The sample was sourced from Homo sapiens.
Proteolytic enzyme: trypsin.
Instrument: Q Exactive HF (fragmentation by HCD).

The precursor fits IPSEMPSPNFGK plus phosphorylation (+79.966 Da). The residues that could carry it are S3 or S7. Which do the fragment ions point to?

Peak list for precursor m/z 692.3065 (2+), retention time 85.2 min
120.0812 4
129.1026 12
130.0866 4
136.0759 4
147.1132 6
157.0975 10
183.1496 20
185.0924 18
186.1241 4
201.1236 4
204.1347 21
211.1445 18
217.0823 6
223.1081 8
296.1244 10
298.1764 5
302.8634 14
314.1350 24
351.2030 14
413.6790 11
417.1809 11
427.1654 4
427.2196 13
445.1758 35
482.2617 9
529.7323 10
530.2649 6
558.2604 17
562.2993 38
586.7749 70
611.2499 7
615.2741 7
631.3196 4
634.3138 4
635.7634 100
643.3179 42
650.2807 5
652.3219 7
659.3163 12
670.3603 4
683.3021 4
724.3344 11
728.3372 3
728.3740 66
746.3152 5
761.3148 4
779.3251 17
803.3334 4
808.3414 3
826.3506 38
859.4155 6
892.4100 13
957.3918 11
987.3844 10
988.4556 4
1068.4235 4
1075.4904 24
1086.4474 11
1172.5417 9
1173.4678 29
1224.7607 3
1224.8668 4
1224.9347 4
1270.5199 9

It is S7, and not S3, that fits b4 at 427.2196, b5 at 558.2604 and y7 at 826.3506. With the modification at S7, the peptide reads IPSEMPS(+79.97)PNFGK.

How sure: 99%
Fragment assignments:
* 147.1132 = y1
* 204.1347 = y2
* 351.2030 = y3
* 562.2993 = y5
* 826.3506 = y7
* 413.6790 = y7^2
* 957.3918 = y8
* 1173.4678 = y10
* 1270.5199 = y11
* 635.7634 = y11^2
* 211.1445 = b2
* 298.1764 = b3
* 427.2196 = b4
* 558.2604 = b5
* 129.1026 = y1-18
* 130.0866 = y1-17
* 186.1241 = y2-18
* 631.3196 = y6-98
* 728.3740 = y7-98
* 808.3414 = y7-18
* 859.4155 = y8-98
* 988.4556 = y9-98
* 1068.4235 = y9-18
* 1075.4904 = y10-98
* 1172.5417 = y11-98
* 586.7749 = y11-98^2
* 724.3344 = b7-98
* 183.1496 = a2
* 530.2649 = a5
* 643.3179 = parent-98^2
* 683.3021 = parent-18^2
* 157.0975 = internal PS-28
* 185.0924 = internal PS
* 217.0823 = internal SE
* 296.1244 = internal PSE-18
* 314.1350 = internal PSE
* 445.1758 = internal PSEM
* 120.0812 = imm F